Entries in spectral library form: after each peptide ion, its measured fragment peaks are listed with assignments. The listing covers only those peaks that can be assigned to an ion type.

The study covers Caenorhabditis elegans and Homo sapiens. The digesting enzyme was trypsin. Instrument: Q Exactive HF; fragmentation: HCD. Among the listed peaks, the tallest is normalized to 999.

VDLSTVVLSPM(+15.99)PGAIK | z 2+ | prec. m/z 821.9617
129.103 476 y(1)-H2O
130.087 306 y(1)-NH3
147.113 537 y(1)
187.108 307 a(2)
215.103 339 b(2)
226.119 293 PGA internal
242.149 116 GAI internal
260.197 162 y(2)
270.145 234 STV-H2O internal
288.155 109 STV internal
298.140 124 DLS-H2O internal
300.193 98 a(3)
316.150 96 DLS internal
328.188 305 b(3)
339.204 103 PGAI internal
387.226 126 a(4)
397.208 142 b(4)-H2O
415.216 97 b(4)
470.209 100 PM(+15.99)PGA internal
485.309 999 y(5)
498.258 356 b(5)-H2O
516.263 115 b(5)
583.291 91 PM(+15.99)PGAI internal
597.331 144 b(6)-H2O
615.337 145 b(6)
665.400 363 y(7)-CH4SO
729.400 532 y(7)
752.434 350 y(8)-CH4SO
816.429 504 y(8)
865.517 279 y(9)-CH4SO
929.515 349 y(9)
964.589 313 y(10)-CH4SO
1028.585 402 y(10)
1063.654 115 y(11)-CH4SO
1127.646 113 y(11)
Confidence: 0.99

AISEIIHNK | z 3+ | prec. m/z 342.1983
74.061 18 y(1)++
84.045 21 imm E-H2O
84.081 98 imm K-NH3
86.097 999 imm L/I
87.056 14 imm N
102.056 30 imm E
110.072 162 imm H
129.102 83 y(1)-H2O
130.086 51 y(1)-NH3
147.113 90 y(1)
157.134 591 a(2)
173.128 39 IS-CO internal
185.128 70 b(2)
189.087 342 SE-CO internal
199.072 16 SE-H2O internal
199.181 35 II-CO internal
201.124 27 IS internal
217.082 242 SE internal
223.156 13 IH-CO internal
227.177 13 II internal
243.146 14 y(2)-H2O
244.130 26 y(2)-NH3
251.151 78 IH internal
252.109 113 HN internal
261.155 155 y(2)
312.158 18 ISE-H2O internal
312.697 15 y(5)++
330.166 41 ISE internal
364.235 72 IIH internal
365.194 21 IHN internal
368.213 24 y(6)-H2O++
380.206 23 y(3)-H2O
381.189 54 y(3)-NH3
398.215 220 y(3)
420.730 13 y(7)++
478.279 19 IIHN internal
494.277 12 y(4)-NH3
511.299 96 y(4)
607.361 15 y(5)-NH3
624.384 98 y(5)
840.466 12 y(7)
Confidence: 0.99

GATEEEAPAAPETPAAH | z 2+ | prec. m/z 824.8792
129.067 56 b(2)
156.077 328 y(1)
212.104 234 b(3)-H2O
227.113 145 y(2)
230.114 148 b(3)
240.134 192 APA internal
310.141 109 PET-H2O internal
311.174 60 APAA internal
312.118 65 EEA-H2O internal
328.152 171 PET internal
330.128 116 EEA internal
341.145 285 b(4)-H2O
342.128 79 TEE-H2O internal
359.156 88 b(4)
360.140 160 TEE internal
370.124 63 EEE-H2O internal
388.137 68 EEE internal
395.203 999 y(4)
470.188 124 b(5)-H2O
488.197 88 b(5)
496.256 295 y(5)
567.278 380 PAAPET internal
599.232 87 b(6)-H2O
670.270 169 b(7)-H2O
688.281 78 b(7)
704.336 89 y(7)-H2O
722.347 793 y(7)
793.387 222 y(8)
816.370 69 precursor-NH3++
856.361 60 b(9)
864.420 88 y(9)
943.458 75 y(10)-H2O
961.475 885 y(10)
1032.504 147 y(11)
Confidence: 0.99

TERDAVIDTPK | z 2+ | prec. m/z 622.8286
86.097 826 imm L/I
102.055 124 imm E
129.102 773 y(1)-H2O
130.087 302 y(1)-NH3
147.113 923 y(1)
226.154 272 y(2)-H2O
244.166 999 y(2)
345.214 301 y(3)
387.201 97 b(3)
613.826 289 precursor-H2O++
672.334 128 b(6)
785.421 138 b(7)
900.442 646 b(8)
973.496 81 a(9)
983.486 90 b(9)-H2O
1001.494 270 b(9)
Confidence: 0.99

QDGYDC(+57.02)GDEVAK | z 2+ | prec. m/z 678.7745
101.072 205 a(1)
102.055 93 imm E
129.102 433 y(1)-H2O
130.086 279 y(1)-NH3
133.043 46 imm C(cam)
136.076 999 imm Y
147.113 555 y(1)
200.139 124 y(2)-H2O
201.122 92 y(2)-NH3
216.098 94 a(2)
218.150 610 y(2)
226.082 131 b(2)-H2O
227.065 148 b(2)-NH3
244.093 189 b(2)
284.088 47 b(3)-NH3
301.114 63 b(3)
302.099 61 GDE internal
317.218 154 y(3)
333.086 81 DC(+57.02)G internal
336.120 58 DGY internal
448.112 72 DC(+57.02)GD internal
462.128 81 C(+57.02)GDE internal
561.195 127 b(5)-H2O
562.172 81 b(5)-NH3
618.310 209 y(6)
669.767 163 precursor-H2O++
778.345 257 y(7)
875.364 48 y(8)-H2O
1022.314 133 b(9)-H2O
1113.450 107 y(10)
1121.388 51 b(10)-H2O
1228.476 63 y(11)
Confidence: 0.99